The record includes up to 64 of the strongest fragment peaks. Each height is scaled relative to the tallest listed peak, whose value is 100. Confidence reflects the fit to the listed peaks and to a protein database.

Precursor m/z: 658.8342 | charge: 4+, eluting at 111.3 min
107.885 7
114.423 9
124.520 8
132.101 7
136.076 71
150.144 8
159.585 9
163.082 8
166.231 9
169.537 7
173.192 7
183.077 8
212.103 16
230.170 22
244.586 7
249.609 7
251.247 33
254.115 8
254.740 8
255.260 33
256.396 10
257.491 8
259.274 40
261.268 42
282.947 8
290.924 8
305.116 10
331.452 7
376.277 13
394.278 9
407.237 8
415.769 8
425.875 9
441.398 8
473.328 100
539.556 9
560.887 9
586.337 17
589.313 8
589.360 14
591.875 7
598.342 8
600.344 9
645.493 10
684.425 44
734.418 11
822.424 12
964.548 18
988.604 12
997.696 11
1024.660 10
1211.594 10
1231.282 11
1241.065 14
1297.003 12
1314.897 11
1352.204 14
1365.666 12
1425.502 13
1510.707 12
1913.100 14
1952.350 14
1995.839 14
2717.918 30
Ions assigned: y1 = 376.277, y2 = 473.328, y4 = 684.425, b4 = 964.548, b6 = 1211.594, b8 = 1365.666, imm(Y) = 136.076, intact tag = 230.170
Candidates:
- [+229.1629]-FK[+229.1629]DDC[+57.0215]SPGPC[+57.0215]YYPNPK[+229.1629] (0.90)
Modified residues: a TMT 6/10/11-plex tag on the N-terminus, a TMT 6/10/11-plex tag on K2, carbamidomethylation on C5, carbamidomethylation on C10 and a TMT 6/10/11-plex tag on K16; Elemental formula: C110[13C]12H181N24[15N]3O33S2; Theoretical neutral mass: 2631.3070 Da; Error: +0.3 ppm; Explained intensity: 30%; Protein: Outer dense fiber protein 3 (MGAL_10B080979, A0A8B6DGA0); Species: Mytilus galloprovincialis; Observed mass: 2631.308 Da; Residues whose order the peaks leave open: F1-D4, C5-S6, P7-G8, P9-Y12, P13-N14

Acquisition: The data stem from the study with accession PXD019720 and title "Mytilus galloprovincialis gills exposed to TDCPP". The sample under study is from Mytilus galloprovincialis. The sample: run type: fraction series; material: gills; mixed conditions: control, solvent control (acetone) and TDCPP 10 µg/L at 7 and 28 days; extract: high pH reversed-phase peptide fraction; fraction: fraction 6. Digestion protease: trypsin. The experiment used LTQ Orbitrap Elite as its mass spectrometer.